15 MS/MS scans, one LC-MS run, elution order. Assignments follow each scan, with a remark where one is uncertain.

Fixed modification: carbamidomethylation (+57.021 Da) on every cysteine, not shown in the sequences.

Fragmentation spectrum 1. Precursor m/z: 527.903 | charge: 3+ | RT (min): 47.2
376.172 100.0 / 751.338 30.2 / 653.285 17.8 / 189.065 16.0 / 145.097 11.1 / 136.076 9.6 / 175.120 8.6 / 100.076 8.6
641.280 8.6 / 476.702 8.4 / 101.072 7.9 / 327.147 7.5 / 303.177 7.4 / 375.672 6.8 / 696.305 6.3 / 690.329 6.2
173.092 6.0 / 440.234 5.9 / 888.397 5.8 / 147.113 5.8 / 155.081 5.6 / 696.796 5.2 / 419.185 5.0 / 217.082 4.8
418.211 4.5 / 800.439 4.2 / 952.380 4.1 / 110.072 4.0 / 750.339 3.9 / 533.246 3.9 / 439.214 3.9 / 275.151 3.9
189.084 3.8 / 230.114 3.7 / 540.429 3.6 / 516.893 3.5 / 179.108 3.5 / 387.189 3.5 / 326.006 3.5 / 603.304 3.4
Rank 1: ATQSELDM[Oxidation]SYHQR - confident
Molecular formula: C64H100N20O25S
Calculated mass: 1580.6889 Da
Cleavages seen: 10 of 12
Explained peaks: 175.120 [y1+] | 303.177 [y2+] | 440.234 [y3+] | 603.304 [y4+] | 690.329 [y5+] | 419.185 [y6++] | 952.380 [y7+] | 476.702 [y7++] | 533.246 [y8++] | 641.280 [y10++] | 173.092 [b2+] | 387.189 [y6-CH4SO++] | 888.397 [y7-CH4SO+] | 696.305 [y11-H2O++] | 696.796 [y11-NH3++] | 155.081 [b2-H2O+] | 145.097 [a2+] | 101.072 [Imm-Q] | 110.072 [Imm-H] | 136.076 [Imm-Y]

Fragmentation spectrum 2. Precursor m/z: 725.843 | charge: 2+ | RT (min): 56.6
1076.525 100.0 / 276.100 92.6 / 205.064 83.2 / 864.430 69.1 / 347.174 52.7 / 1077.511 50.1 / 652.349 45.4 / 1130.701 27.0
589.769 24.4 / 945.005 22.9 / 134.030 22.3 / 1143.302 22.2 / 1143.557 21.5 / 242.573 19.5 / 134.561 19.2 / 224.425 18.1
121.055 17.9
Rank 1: GM[Oxidation]AVPDPDSPHGVR - fairly confident
Molecular formula: C60H95N19O21S
Calculated mass: 1449.6671 Da
Cleavages seen: 5 of 13
Explained peaks: 652.349 [y6+] | 864.430 [y8+] | 1076.525 [y10+] | 205.064 [b2+] | 276.100 [b3+]

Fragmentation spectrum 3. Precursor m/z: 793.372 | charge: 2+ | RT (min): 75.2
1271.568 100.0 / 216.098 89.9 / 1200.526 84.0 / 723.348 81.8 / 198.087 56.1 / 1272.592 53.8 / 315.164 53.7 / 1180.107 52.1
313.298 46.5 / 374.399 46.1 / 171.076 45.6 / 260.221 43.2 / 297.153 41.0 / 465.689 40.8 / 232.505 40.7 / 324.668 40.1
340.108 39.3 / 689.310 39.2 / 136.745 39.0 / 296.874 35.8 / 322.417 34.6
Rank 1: NTVADYAQGTTDTTK - fairly confident
Molecular formula: C65H104N18O28
Calculated mass: 1584.7267 Da
Cleavages seen: 4 of 14
Species: Physcomitrium patens
Explained peaks: 723.348 [y7+] | 1200.526 [y11+] | 1271.568 [y12+] | 216.098 [b2+] | 315.164 [b3+] | 198.087 [b2-H2O+] | 297.153 [b3-H2O+]

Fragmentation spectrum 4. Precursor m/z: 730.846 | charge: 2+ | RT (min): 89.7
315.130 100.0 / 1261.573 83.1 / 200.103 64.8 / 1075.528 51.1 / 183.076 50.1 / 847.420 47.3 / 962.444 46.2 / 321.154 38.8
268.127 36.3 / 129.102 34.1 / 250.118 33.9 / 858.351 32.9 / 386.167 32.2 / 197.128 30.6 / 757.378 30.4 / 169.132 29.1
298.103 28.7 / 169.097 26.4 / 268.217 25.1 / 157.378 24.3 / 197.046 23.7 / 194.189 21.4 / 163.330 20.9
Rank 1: AQDALDNAGESLEK - fairly confident
Molecular formula: C59H97N17O26
Calculated mass: 1459.6791 Da
Cleavages seen: 5 of 13
Species: Physcomitrium patens
Explained peaks: 847.420 [y8+] | 962.444 [y9+] | 1075.528 [y10+] | 200.103 [b2+] | 315.130 [b3+] | 386.167 [b4+] | 129.102 [y1-H2O+] | 183.076 [b2-NH3+] | 298.103 [b3-NH3+]

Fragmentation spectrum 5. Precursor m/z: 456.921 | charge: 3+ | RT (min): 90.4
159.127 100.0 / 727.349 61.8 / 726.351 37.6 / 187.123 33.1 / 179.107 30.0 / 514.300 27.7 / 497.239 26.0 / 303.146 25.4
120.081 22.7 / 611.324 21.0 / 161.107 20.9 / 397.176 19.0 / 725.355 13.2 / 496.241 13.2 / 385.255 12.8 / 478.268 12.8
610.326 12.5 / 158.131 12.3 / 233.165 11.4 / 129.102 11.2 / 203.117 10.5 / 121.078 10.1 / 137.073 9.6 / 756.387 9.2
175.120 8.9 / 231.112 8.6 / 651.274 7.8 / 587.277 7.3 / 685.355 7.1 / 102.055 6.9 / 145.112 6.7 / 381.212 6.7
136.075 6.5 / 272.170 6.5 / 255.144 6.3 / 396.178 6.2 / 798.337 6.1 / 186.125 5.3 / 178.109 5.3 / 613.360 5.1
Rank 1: KLEAAGDAVELPR - fairly confident
Molecular formula: C59H101N17O20
Calculated mass: 1367.7409 Da
Cleavages seen: 6 of 12
Species: Physcomitrium patens
Explained peaks: 175.120 [y1+] | 272.170 [y2+] | 385.255 [y3+] | 514.300 [y4+] | 613.360 [y5+] | 685.355 [b7+] | 756.387 [b8+] | 255.144 [y2-NH3+] | 102.055 [Imm-E]

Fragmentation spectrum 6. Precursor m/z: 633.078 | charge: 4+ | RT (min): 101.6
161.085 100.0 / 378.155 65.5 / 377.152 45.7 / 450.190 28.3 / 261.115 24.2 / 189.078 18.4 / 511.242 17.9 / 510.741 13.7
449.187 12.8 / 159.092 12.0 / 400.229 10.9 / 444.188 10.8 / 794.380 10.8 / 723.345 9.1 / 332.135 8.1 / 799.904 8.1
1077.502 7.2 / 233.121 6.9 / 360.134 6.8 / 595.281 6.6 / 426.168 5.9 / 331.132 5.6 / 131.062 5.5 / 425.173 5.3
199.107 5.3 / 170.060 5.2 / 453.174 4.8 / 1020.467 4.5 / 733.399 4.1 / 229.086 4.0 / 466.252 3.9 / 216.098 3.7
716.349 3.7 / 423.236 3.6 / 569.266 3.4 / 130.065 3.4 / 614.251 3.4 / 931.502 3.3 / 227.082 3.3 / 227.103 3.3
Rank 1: RPAEDIVGPHKDDPAPTSFVPGAR - tentative
Explained peaks: 400.229 [y4+] | 733.399 [y7+] | 931.502 [y9+] | 466.252 [y9++] | 569.266 [b5+] | 799.904 [b15++]

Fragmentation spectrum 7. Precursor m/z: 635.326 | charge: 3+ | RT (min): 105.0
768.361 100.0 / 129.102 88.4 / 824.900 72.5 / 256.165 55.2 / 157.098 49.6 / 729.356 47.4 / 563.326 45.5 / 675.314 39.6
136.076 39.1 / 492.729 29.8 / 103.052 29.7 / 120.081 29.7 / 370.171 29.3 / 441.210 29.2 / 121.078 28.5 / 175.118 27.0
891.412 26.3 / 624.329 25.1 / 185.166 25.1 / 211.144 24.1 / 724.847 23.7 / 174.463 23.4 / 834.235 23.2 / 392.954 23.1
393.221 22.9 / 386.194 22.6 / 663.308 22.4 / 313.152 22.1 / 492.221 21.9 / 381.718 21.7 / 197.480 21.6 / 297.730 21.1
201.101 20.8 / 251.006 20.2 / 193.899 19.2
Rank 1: GVVLSVNTDKTDEEELR - fairly confident
Molecular formula: C79H134N22O32
Calculated mass: 1902.9535 Da
Cleavages seen: 7 of 16
Explained peaks: 175.118 [y1+] | 891.412 [y7+] | 675.314 [y11++] | 724.847 [y12++] | 768.361 [y13++] | 824.900 [y14++] | 157.098 [b2+] | 256.165 [b3+] | 129.102 [a2+]

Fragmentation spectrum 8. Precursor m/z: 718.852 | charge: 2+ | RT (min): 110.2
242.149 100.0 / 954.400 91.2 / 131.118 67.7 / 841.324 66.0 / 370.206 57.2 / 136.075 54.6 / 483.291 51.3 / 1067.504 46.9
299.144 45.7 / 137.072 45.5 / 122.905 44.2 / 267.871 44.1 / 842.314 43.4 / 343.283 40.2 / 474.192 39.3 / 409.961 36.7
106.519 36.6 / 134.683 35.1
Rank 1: LQQIIDDADDYK - fairly confident
Molecular formula: C62H97N15O24
Calculated mass: 1435.6831 Da
Cleavages seen: 4 of 11
Species: Physcomitrium patens
Explained peaks: 841.324 [y7+] | 954.400 [y8+] | 1067.504 [y9+] | 242.149 [b2+] | 370.206 [b3+] | 483.291 [b4+] | 136.075 [Imm-Y]

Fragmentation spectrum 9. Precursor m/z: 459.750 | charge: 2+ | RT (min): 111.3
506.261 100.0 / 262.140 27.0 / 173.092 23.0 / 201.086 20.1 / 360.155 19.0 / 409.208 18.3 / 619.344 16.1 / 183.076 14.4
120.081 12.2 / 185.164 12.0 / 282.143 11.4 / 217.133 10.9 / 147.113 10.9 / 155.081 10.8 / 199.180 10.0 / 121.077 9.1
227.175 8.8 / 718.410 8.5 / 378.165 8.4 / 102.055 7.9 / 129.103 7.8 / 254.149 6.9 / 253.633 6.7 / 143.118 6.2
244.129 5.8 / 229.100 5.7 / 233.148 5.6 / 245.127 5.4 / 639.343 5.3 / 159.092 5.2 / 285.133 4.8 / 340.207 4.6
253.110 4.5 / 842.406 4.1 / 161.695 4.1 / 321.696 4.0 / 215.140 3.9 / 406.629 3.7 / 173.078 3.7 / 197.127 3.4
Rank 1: EAVLPFDK - confident
Molecular formula: C43H67N9O13
Calculated mass: 917.4858 Da
Cleavages seen: 6 of 7
Explained peaks: 147.113 [y1+] | 262.140 [y2+] | 409.208 [y3+] | 506.261 [y4+] | 253.633 [y4++] | 619.344 [y5+] | 718.410 [y6+] | 201.086 [b2+] | 129.103 [y1-H2O+] | 244.129 [y2-H2O+] | 183.076 [b2-H2O+] | 282.143 [b3-H2O+] | 639.343 [b6-H2O+] | 102.055 [a1+] | 173.092 [a2+] | 217.133 [int PF-CO] | 245.127 [int PF] | 360.155 [int PFD] | 120.081 [Imm-F]

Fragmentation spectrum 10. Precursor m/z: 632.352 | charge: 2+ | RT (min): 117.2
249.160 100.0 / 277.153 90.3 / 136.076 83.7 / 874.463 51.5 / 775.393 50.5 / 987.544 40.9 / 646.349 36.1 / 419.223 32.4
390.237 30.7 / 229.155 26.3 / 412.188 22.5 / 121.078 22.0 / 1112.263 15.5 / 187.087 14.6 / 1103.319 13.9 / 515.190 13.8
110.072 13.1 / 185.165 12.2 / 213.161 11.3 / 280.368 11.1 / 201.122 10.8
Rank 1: LYIVEGGIGAGSK - fairly confident
Molecular formula: C57H94N14O18
Calculated mass: 1262.6871 Da
Cleavages seen: 5 of 12
Species: Physcomitrium patens
Explained peaks: 419.223 [y5+] | 646.349 [y8+] | 775.393 [y9+] | 874.463 [y10+] | 987.544 [y11+] | 277.153 [b2+] | 390.237 [b3+] | 249.160 [a2+] | 185.165 [int IV-CO] | 213.161 [int IV] | 136.076 [Imm-Y]

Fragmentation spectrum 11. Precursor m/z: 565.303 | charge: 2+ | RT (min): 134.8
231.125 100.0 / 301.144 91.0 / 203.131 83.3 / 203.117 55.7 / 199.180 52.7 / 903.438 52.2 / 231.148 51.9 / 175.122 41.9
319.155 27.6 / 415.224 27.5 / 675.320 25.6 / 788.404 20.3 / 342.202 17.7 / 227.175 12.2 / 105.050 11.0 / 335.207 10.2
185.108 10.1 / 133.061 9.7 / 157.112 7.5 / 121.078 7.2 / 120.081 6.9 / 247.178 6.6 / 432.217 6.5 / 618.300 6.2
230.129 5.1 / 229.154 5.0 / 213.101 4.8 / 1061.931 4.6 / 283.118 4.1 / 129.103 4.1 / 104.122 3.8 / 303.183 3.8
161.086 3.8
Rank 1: LIDLGWQER - confident
Molecular formula: C51H80N14O15
Calculated mass: 1128.5928 Da
Cleavages seen: 6 of 8
Species: Physcomitrium patens
Explained peaks: 175.122 [y1+] | 432.217 [y3+] | 618.300 [y4+] | 675.320 [y5+] | 788.404 [y6+] | 903.438 [y7+] | 227.175 [b2+] | 342.202 [b3+] | 301.144 [y4-NH3++] | 199.180 [a2+]

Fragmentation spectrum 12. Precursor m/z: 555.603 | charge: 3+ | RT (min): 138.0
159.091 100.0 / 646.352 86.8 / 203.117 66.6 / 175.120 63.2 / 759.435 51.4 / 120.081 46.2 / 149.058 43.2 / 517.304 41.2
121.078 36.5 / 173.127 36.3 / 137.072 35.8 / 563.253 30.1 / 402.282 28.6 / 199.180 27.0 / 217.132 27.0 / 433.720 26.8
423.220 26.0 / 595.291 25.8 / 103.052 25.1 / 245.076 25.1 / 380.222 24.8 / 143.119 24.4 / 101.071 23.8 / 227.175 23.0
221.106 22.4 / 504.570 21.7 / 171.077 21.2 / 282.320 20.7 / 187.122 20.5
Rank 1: M[Oxidation]SQLDEWIEDVKR - confident
Molecular formula: C71H113N19O25S
Calculated mass: 1663.7876 Da
Cleavages seen: 6 of 12
Explained peaks: 175.120 [y1+] | 402.282 [y3+] | 517.304 [y4+] | 646.352 [y5+] | 759.435 [y6+] | 380.222 [y6++] | 595.291 [y9++] | 171.077 [b2-CH4SO+] | 245.076 [int DE] | 101.071 [Imm-Q] | 159.091 [Imm-W]

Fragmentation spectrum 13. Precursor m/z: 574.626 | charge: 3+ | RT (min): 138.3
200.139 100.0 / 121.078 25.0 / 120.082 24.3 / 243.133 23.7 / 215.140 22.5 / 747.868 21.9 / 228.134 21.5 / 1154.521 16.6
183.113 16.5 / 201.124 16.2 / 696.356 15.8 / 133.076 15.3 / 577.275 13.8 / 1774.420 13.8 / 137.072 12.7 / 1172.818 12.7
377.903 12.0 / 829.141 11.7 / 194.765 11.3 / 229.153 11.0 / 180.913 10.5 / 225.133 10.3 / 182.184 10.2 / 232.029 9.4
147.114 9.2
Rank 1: NLIEVAEQEYEKEK - fairly confident
Molecular formula: C75H120N18O28
Calculated mass: 1720.8519 Da
Cleavages seen: 4 of 13
Species: Physcomitrium patens
Explained peaks: 147.114 [y1+] | 696.356 [y5+] | 577.275 [y9++] | 747.868 [y12++] | 228.134 [b2+] | 200.139 [a2+]

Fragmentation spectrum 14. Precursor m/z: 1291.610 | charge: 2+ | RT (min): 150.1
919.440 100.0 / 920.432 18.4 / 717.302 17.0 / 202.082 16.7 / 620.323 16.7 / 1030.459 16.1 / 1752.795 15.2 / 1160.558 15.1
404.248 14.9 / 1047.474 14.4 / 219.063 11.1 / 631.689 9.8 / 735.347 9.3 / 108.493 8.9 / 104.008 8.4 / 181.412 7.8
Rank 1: SNVETGEIAGTFESIQPSDTDLGSK - fairly confident
Molecular formula: C108H172N28O45
Calculated mass: 2581.2031 Da
Cleavages seen: 6 of 24
Species: Physcomitrium patens
Explained peaks: 404.248 [y4+] | 620.323 [y6+] | 735.347 [y7+] | 919.440 [y9+] | 202.082 [b2+] | 717.302 [b7+] | 1030.459 [y10-NH3+]

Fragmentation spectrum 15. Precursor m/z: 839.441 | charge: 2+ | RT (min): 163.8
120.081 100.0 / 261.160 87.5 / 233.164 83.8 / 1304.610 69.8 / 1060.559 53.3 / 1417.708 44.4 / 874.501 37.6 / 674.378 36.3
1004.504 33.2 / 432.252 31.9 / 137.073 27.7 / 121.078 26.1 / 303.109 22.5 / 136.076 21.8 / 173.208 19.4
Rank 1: LFLDEGETVIETVGR - fairly confident
Molecular formula: C74H120N18O26
Calculated mass: 1676.8621 Da
Cleavages seen: 6 of 14
Species: Physcomitrium patens
Explained peaks: 432.252 [y4+] | 674.378 [y6+] | 874.501 [y8+] | 1060.559 [y10+] | 1304.610 [y12+] | 1417.708 [y13+] | 261.160 [b2+] | 1004.504 [b9+] | 233.164 [a2+] | 120.081 [Imm-F]

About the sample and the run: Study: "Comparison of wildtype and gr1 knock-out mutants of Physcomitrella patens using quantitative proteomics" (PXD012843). The biological material was derived from Physcomitrium patens. Experimental condition: material: protonema; treatment: low light; mixed genotypes: wild type background (plastid roGFP2 sensor line) and gr1 knockout. Digestion was done with trypsin. The fragmentation method was HCD, and the measurements were made on Q Exactive.